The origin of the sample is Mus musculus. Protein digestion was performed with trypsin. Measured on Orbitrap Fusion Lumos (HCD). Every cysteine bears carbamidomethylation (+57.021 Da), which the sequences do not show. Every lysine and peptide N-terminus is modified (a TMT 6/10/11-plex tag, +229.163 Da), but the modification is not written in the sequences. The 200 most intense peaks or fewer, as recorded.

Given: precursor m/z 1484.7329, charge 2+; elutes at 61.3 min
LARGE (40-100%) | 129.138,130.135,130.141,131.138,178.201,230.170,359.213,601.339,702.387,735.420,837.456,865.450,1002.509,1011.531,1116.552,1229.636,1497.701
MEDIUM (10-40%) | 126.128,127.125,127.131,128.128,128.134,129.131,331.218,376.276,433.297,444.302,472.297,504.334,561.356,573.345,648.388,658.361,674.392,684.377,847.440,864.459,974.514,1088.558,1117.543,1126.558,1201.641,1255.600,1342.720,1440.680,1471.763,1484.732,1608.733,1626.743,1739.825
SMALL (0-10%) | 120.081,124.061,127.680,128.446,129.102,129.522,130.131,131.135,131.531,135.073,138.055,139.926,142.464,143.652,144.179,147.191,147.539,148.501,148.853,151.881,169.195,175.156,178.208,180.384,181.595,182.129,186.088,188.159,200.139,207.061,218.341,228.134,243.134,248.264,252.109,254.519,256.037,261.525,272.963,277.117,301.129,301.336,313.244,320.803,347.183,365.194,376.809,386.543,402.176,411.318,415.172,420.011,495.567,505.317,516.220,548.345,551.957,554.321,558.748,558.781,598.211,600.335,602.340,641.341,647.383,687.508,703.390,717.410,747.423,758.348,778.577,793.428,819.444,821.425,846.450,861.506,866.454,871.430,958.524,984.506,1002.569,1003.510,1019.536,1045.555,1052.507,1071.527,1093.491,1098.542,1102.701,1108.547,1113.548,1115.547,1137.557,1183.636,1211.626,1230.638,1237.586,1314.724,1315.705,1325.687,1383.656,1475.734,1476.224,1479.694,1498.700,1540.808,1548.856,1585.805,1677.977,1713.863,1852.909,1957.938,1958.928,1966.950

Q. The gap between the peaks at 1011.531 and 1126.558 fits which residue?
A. Peak-to-peak difference 115.027; matches aspartate (D), residue mass 115.027.

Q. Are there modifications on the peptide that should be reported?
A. No modifications to list.

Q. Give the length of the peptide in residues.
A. The peptide has 23 residues.

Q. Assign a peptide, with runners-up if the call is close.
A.
- EIETYHNLLEGGQEDFESSGAGK, very strong, 99%

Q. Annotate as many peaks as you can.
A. 376.276: y1 | 433.297: y2 | 504.334: y3 | 561.356: y4 | 648.388: y5 | 735.420: y6 | 864.459: y7 | 1011.531: y8 | 1126.558: y9 | 1255.600: y10 | 1383.656: y11 | 1440.680: y12 | 1497.701: y13 | 1626.743: y14 | 1739.825: y15 | 1852.909: y16 | 1966.950: y17 | 1052.507: y18^2+ | 359.213: b1 | 472.297: b2 | 601.339: b3 | 702.387: b4 | 865.450: b5 | 1002.509: b6 | 1116.552: b7 | 1229.636: b8 | 1342.720: b9 | 1471.763: b10 | 1585.805: b12 | 1713.863: b13 | 1957.938: b15 | 717.410: y6-H2O | 846.450: y7-H2O | 1108.547: y9-H2O | 1237.586: y10-H2O | 1479.694: y13-H2O | 1608.733: y14-H2O | 684.377: b4-H2O | 847.440: b5-H2O | 984.506: b6-H2O | 1098.542: b7-H2O | 1211.626: b8-H2O | 1325.687: b9-NH3 | 331.218: a1 | 444.302: a2 | 573.345: a3 | 674.392: a4 | 837.456: a5 | 974.514: a6 | 1088.558: a7 | 1201.641: a8 | 1314.724: a9 | 1475.734: parent-H2O^2+ | 1484.732: parent^2+ | 186.088: internal-GQ | 200.139: internal-NL-CO | 228.134: internal-NL | 243.134: internal-IE | 252.109: internal-HN | 277.117: internal-FE | 301.129: internal-YH | 365.194: internal-HNL | 402.176: internal-TYH | 415.172: internal-YHN | 516.220: internal-TYHN | 120.081: imm F | 230.170: intact tag | 126.128: reporter ion | 127.125: reporter ion | 127.131: reporter ion | 128.128: reporter ion | 128.134: reporter ion | 129.131: reporter ion | 129.138: reporter ion | 130.131: reporter ion | 130.135: reporter ion | 130.141: reporter ion | 131.135: reporter ion | 131.138: reporter ion | 602.340: b3 M+1 | 703.390: b4 M+1 | 866.454: b5 M+1 | 1003.510: b6 M+1 | 1230.638: b8 M+1 | 1476.224: parent-H2O^2+ M+1 | 1498.700: y13 M+1 | 1958.928: b15 M+1

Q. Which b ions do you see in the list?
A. b1, b2, b3, b4, b5, b6, b7, b8, b9, b10, b12, b13 and b15.